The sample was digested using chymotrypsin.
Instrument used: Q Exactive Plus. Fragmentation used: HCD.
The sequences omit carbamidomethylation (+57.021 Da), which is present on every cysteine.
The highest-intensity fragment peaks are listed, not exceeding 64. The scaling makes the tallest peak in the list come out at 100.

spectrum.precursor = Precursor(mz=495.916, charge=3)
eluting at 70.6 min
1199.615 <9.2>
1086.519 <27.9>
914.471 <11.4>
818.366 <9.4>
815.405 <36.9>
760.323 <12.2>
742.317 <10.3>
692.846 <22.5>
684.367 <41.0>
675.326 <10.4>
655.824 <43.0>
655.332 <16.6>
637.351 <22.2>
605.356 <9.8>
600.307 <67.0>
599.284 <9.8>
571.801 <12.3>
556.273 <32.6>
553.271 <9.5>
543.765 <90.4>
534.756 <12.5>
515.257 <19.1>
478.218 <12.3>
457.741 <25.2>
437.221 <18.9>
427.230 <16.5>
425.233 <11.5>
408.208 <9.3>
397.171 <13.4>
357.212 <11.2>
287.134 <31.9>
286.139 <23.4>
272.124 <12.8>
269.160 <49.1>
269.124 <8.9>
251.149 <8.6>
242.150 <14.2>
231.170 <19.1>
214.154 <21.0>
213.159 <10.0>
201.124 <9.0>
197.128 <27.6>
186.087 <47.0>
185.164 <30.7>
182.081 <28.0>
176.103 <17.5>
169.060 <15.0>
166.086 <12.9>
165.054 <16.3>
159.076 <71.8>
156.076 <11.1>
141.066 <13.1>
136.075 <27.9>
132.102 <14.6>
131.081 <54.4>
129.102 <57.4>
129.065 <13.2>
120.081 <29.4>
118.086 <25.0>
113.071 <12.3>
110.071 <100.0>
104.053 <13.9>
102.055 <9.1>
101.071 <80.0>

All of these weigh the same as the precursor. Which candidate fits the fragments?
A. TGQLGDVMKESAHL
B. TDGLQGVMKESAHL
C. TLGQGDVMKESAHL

Choice A (TGQLGDVMKESAHL).

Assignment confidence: 0.99
Annotation: y1+ = 132.102 | y2+ = 269.160 | y4+ = 427.230 | y5+ = 556.273 | y6+ = 684.367 | y7+ = 815.405 | y7++ = 408.208 | y8+ = 914.471 | y8++ = 457.741 | y9++ = 515.257 | y10+ = 1086.519 | y10++ = 543.765 | y11+ = 1199.615 | y11++ = 600.307 | y13++ = 692.846 | b2+ = 159.076 | b3+ = 287.134 | y2-H2O+ = 251.149 | y10-H2O++ = 534.756 | y12-H2O++ = 655.332 | y12-NH3++ = 655.824 | b2-H2O+ = 141.066 | b3-H2O+ = 269.124 | a2+ = 131.081 | int(GQ) = 186.087 | int(QL-CO) = 214.154 | int(QL) = 242.150 | int(GDV) = 272.124 | int(LGD) = 286.139 | immonium Q = 101.071 | immonium E = 102.055 | immonium M = 104.053 | immonium H = 110.071